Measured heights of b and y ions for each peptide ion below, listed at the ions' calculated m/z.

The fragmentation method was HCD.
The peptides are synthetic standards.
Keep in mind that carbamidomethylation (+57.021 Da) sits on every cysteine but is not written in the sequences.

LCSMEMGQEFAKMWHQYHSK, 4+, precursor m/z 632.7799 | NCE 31
147.113  1700 (y(1))
234.145  2600 (y(2))
274.122  6001 (b(2))
361.154  1500 (b(3))
371.204  2300 (y(3))
400.196  400 (y(6)²⁺)
488.240  600 (y(11)³⁺)
534.267  1899 (y(4))
558.756  500 (y(8)²⁺)
621.237  1500 (b(5))
622.803  1400 (y(9)²⁺)
636.628  1600 (y(15)³⁺)
658.322  2500 (y(10)²⁺)
662.326  2900 (y(5))
679.642  500 (y(16)³⁺)
723.322  1700 (y(17)³⁺)
731.856  3799 (y(11)²⁺)
752.333  2100 (y(18)³⁺)
796.377  4900 (y(12)²⁺)
799.385  3501 (y(6))
805.676  1300 (y(19)³⁺)
860.407  1500 (y(13)²⁺)
888.917  10000 (y(14)²⁺)
954.438  7300 (y(15)²⁺)
985.464  2400 (y(7))
1018.959  6802 (y(16)²⁺)
1084.479  1899 (y(17)²⁺)
1116.504  2800 (y(8))
1244.599  1100 (y(9))
1315.636  500 (y(10))

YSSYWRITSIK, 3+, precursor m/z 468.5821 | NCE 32
147.113  5898 (y(1))
251.103  1400 (b(2))
260.197  1200 (y(2))
338.135  100 (b(3))
347.229  900 (y(3))
359.235  200 (y(6)²⁺)
448.277  600 (y(4))
452.274  1200 (y(7)²⁺)
533.806  1801 (y(8)²⁺)
561.361  400 (y(5))
577.322  5601 (y(9)²⁺)
620.838  10000 (y(10)²⁺)
717.462  500 (y(6))
903.541  1100 (y(7))

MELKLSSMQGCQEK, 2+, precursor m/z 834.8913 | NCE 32
147.113  1300 (y(1))
261.090  7598 (b(2))
276.155  600 (y(2))
374.174  2600 (b(3))
404.214  500 (y(3))
502.269  800 (b(4))
564.245  1100 (y(4))
615.353  3000 (b(5))
621.266  3101 (y(5))
648.308  1801 (y(11)²⁺)
704.850  1300 (y(12)²⁺)
749.325  1200 (y(6))
880.365  1801 (y(7))
967.397  3000 (y(8))
1048.517  500 (b(9))
1054.429  10000 (y(9))
1167.513  7900 (y(10))
1295.608  1700 (y(11))

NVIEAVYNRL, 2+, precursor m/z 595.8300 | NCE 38
214.119  7598 (b(2))
288.203  500 (y(2))
327.203  1600 (b(3))
402.246  1000 (y(3))
456.245  300 (b(4))
527.282  100 (b(5))
565.309  3501 (y(4))
664.378  2600 (y(5))
735.415  7402 (y(6))
864.457  10000 (y(7))
977.541  7100 (y(8))

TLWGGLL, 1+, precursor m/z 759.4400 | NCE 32
132.102  652 (y(1))
215.139  7827 (b(2))
245.186  3044 (y(2))
302.207  1305 (y(3))
359.229  1740 (y(4))
401.218  3696 (b(3))
458.240  8042 (b(4))
515.261  7827 (b(5))
545.308  10000 (y(5))
628.345  4348 (b(6))
658.392  870 (y(6))